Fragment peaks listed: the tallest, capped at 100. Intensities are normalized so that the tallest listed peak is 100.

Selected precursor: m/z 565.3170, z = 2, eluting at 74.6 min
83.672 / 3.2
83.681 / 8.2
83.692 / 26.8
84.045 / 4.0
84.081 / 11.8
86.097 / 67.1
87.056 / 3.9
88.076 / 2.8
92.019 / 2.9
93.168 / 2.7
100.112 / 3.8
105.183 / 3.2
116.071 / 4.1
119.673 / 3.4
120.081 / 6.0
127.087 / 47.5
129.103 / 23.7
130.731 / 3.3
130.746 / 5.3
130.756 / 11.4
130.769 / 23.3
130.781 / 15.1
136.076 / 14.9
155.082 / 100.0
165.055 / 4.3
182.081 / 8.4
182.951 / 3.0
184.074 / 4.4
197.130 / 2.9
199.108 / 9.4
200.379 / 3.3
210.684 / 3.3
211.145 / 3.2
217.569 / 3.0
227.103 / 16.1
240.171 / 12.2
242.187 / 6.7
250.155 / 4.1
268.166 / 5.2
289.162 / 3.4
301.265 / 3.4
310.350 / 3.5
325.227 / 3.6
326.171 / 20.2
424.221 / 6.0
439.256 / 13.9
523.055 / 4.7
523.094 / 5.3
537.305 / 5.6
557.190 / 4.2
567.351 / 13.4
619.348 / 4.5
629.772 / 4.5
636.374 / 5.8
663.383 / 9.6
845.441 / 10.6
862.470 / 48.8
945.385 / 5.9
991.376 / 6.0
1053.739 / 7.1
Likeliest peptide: GPIPEVLKNY (0.99)
Elemental formula: C53H84N12O15
Explained intensity: 65%
Cleavages seen: 6 of 9
From protein: Cathepsin D (CTSD, P07339)
Location: 65-74
Residues the ladder does not order: G1-P2, P4-E5, K8-N9
Fragment annotation: {"182.08": "y1", "424.22": "y3", "537.31": "y4", "636.37": "y5", "862.47": "y7", "155.08": "b2", "268.17": "b3", "619.35": "y5-NH3", "845.44": "y7-NH3", "250.16": "b3-H2O", "127.09": "a2", "240.17": "a3", "199.11": "internal PE-CO", "211.15": "internal PI", "227.10": "internal PE", "242.19": "internal LK", "326.17": "internal PEV", "439.26": "internal IPEV", "567.35": "internal PEVLK", "84.05": "immonium E-H2O", "84.08": "immonium K-NH3", "86.10": "immonium L/I", "87.06": "immonium N", "136.08": "immonium Y"}

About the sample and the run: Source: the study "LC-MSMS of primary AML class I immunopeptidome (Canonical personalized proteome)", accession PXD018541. Sampled organism(s): Homo sapiens. Keep in mind that nobody digested this sample with a protease before measuring it. The measurements were made on Q Exactive HF.